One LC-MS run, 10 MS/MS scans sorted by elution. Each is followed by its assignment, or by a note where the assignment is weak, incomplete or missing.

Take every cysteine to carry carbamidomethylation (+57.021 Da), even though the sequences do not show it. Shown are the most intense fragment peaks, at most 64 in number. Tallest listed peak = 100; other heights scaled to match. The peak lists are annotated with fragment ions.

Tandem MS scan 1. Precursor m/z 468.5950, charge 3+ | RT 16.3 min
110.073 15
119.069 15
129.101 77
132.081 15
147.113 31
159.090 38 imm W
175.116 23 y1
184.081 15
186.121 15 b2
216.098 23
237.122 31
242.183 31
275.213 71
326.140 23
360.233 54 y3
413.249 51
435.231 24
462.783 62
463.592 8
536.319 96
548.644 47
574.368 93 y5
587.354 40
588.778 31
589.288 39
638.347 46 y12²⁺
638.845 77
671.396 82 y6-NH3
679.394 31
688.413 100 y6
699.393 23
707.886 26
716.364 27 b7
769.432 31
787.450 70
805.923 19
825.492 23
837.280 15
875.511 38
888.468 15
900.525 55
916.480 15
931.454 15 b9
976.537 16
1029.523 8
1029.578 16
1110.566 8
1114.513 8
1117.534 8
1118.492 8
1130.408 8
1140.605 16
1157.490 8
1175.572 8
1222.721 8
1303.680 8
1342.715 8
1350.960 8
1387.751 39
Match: KGSGVTWNTLKGR (confident)
Modifications: none; Intensity explained: 27%; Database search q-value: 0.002; Observed mass: 1402.763 Da; Residues whose order the peaks leave open: S3-W7, K11-G12

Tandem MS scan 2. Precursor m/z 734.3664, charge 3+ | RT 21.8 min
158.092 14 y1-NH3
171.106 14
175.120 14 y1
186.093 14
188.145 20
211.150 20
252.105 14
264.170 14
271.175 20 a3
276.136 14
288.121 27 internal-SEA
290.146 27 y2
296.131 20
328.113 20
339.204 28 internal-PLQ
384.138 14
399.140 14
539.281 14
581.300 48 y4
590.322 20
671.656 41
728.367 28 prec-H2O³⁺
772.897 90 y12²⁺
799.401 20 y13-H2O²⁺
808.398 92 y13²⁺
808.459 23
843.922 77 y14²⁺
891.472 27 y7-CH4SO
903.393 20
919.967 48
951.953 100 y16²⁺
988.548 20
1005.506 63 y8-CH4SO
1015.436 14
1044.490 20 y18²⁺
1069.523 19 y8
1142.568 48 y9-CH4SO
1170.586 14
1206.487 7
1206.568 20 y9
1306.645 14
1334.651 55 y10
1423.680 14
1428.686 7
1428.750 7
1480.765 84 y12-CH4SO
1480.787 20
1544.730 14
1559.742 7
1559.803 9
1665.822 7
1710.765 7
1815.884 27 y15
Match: LGQSEAAPLQHNM[Oxidation]NIYKDR (confident)
Modifications: oxidation on M13; Intensity explained: 65%; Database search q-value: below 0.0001; Observed mass: 2200.077 Da; Residues whose order the peaks leave open: G2-Q3, P8-L9, N12-I15, Y16-K17

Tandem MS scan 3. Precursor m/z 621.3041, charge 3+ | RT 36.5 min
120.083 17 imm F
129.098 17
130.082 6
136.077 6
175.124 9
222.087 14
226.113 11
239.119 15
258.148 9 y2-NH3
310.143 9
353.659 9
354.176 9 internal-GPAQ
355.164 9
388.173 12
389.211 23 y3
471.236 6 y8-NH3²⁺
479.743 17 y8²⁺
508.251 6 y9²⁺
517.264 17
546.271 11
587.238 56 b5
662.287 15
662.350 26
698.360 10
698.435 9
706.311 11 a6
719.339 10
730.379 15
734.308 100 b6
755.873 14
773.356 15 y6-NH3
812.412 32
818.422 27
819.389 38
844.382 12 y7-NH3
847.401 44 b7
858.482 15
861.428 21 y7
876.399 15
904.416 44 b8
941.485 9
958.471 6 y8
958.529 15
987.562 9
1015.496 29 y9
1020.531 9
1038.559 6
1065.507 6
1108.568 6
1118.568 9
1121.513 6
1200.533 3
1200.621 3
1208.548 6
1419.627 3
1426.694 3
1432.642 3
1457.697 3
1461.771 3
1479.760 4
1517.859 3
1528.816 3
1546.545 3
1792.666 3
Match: ARDEDFLGPAQCLNQK (probable)
Modifications: only the fixed ones; Intensity explained: 47%; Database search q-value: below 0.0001; Observed mass: 1860.890 Da; Residues whose order the peaks leave open: A1-D5, A10-L13, N14-K16

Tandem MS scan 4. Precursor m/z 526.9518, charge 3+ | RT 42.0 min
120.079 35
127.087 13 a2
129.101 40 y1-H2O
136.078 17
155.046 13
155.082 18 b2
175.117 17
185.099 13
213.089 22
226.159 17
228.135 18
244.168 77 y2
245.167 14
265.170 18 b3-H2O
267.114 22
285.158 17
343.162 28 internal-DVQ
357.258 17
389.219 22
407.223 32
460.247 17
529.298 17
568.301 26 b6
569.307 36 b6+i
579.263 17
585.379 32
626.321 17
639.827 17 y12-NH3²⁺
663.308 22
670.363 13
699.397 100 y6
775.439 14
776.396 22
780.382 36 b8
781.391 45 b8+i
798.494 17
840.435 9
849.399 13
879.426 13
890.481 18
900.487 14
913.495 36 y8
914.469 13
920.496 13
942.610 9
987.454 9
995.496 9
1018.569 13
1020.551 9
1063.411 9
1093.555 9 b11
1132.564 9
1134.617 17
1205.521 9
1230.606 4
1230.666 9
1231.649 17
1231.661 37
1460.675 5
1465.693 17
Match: GPKVEGPDVDVQIPK with an M+1 precursor (unlikely); or GPKVEGPDVDVKNPK (unlikely); or GPKVEGPDVDLNLPK with an M+1 precursor (unlikely)
The evidence is split between these peptides.
Observed mass: 1577.834 Da (M+1 peak)

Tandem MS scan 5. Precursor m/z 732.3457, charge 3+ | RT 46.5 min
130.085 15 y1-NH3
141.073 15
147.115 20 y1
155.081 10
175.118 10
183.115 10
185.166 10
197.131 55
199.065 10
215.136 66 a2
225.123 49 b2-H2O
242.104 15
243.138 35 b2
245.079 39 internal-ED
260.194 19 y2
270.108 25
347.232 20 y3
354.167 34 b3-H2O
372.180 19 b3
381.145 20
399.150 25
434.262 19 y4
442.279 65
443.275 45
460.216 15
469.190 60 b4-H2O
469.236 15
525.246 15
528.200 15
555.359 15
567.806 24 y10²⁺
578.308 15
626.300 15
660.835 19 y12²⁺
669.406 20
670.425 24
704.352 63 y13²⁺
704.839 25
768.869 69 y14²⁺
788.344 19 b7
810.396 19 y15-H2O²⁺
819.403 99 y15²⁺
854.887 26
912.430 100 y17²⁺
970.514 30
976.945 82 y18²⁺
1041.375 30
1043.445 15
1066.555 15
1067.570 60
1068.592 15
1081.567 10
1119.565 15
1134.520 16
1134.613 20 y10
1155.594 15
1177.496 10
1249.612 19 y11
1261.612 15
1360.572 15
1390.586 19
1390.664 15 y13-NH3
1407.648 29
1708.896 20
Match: ELEDATESADAMNREVSSLK (confident)
Modifications: none; Intensity explained: 53%; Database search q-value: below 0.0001; Observed mass: 2194.015 Da; Residues whose order the peaks leave open: E1-L2, D4-A5, A11-V16

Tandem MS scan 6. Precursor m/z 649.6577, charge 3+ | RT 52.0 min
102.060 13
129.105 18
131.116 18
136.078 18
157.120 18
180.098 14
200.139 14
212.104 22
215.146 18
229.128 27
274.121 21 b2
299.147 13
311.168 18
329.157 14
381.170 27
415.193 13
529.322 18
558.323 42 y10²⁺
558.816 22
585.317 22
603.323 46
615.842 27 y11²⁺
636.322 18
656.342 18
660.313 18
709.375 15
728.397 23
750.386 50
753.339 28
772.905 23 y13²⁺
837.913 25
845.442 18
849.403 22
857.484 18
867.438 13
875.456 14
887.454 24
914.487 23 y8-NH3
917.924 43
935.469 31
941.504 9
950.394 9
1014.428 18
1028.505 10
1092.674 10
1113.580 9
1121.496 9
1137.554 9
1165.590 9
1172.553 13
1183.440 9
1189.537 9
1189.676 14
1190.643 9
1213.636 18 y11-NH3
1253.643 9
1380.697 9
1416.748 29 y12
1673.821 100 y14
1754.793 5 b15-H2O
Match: ICEQWDALGSLTQNRR (probable)
Modifications: only the fixed ones; Intensity explained: 24%; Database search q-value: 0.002; Observed mass: 1945.951 Da; Residues whose order the peaks leave open: I1-C2, A7-R16

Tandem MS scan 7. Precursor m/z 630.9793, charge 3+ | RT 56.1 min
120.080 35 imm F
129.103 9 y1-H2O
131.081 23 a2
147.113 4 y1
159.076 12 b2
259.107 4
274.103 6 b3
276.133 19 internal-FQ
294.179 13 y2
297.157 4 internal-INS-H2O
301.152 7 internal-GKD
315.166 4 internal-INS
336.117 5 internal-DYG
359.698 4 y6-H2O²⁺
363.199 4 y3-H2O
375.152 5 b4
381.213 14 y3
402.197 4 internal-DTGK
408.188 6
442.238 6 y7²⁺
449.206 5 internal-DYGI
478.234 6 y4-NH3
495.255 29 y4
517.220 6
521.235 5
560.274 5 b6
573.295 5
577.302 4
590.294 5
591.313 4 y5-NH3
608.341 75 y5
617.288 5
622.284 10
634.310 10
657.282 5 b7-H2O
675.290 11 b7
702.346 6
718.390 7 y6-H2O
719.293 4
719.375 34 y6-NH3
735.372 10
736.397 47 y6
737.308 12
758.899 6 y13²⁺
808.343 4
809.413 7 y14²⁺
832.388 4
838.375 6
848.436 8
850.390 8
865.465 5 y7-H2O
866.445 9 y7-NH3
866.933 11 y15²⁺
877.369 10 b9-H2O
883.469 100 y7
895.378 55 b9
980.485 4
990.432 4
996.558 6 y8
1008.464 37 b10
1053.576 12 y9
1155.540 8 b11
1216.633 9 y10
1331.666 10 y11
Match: SADTGKDYGIFQINSFK (confident)
Modifications: none; Intensity explained: 84%; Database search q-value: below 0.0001; Observed mass: 1889.916 Da; Residues whose order the peaks leave open: S1-A2, G5-K6

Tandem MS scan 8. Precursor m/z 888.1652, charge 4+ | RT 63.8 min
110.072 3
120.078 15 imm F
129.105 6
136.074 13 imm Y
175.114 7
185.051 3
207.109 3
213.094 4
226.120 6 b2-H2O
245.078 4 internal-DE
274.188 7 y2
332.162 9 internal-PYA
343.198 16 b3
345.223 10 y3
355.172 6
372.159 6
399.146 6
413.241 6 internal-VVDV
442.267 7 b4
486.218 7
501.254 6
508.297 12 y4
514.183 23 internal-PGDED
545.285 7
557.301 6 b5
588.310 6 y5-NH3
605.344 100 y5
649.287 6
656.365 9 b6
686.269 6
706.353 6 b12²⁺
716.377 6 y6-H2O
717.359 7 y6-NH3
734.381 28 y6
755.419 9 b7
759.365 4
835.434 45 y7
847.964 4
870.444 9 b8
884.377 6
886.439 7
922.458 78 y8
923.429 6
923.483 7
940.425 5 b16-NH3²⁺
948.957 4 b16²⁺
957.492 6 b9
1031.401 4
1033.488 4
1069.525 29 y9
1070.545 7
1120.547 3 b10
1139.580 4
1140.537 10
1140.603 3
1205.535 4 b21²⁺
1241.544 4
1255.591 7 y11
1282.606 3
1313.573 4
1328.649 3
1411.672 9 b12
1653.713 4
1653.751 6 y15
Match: DKVVDVVDSYQYKDNQPGDEDAFSTEPYAVR (confident)
Modifications: none; Intensity explained: 76%; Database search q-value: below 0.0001; Organism: Cyprinus carpio; Observed mass: 3548.632 Da; Residues whose order the peaks leave open: D1-V3, Q11-Y12, K13-Q16, P17-E20, V30-R31

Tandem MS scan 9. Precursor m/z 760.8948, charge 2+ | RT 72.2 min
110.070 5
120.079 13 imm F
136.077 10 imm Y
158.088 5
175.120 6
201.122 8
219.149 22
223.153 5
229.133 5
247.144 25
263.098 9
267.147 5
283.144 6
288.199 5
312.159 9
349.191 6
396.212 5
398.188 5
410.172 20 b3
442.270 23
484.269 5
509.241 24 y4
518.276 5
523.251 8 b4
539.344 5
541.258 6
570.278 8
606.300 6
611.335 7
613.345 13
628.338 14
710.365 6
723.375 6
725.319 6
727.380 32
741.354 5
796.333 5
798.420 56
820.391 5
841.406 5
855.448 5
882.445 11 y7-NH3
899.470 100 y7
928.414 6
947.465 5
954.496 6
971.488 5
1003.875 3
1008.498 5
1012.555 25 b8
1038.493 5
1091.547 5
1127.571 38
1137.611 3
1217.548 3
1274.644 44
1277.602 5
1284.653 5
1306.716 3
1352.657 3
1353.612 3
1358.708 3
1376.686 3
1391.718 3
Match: FDFIVYKVNM[Oxidation]TK (probable)
Modifications: oxidation on M10; Intensity explained: 29%; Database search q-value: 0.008; Observed mass: 1519.775 Da; Residues whose order the peaks leave open: F1-F3, Y6-V8, N9-K12

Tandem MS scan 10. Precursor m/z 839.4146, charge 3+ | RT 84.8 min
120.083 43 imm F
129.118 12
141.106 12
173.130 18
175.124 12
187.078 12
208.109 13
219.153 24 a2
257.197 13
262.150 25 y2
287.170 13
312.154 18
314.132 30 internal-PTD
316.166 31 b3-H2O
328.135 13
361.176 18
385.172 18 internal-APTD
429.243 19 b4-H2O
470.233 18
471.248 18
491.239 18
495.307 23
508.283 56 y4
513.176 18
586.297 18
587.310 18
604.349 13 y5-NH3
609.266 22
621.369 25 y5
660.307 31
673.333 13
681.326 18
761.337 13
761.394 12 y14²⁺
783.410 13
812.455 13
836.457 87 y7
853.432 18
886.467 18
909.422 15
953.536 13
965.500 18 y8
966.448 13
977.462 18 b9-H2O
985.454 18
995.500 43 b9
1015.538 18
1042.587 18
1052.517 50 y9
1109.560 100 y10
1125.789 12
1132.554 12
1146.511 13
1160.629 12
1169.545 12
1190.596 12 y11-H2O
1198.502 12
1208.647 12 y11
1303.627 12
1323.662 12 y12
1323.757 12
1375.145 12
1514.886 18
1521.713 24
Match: FVSISDQFAPTDVGSESQIFVSR (probable)
Modifications: none; Intensity explained: 48%; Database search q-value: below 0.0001; Observed mass: 2515.222 Da; Residues whose order the peaks leave open: F1-A9, P10-T11, S17-Q18, F20-V21, S22-R23

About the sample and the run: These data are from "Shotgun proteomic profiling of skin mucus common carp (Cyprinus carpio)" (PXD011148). Species sampled: Cyprinus carpio. Sample conditions: material: skin mucus; treatment: Ichthyophthirius multifiliis exposure by cohabitation; time: 1 day post-exposure; group: exposed 1 day. Proteins were digested with trypsin. The experiment used TripleTOF 5600 as its mass spectrometer.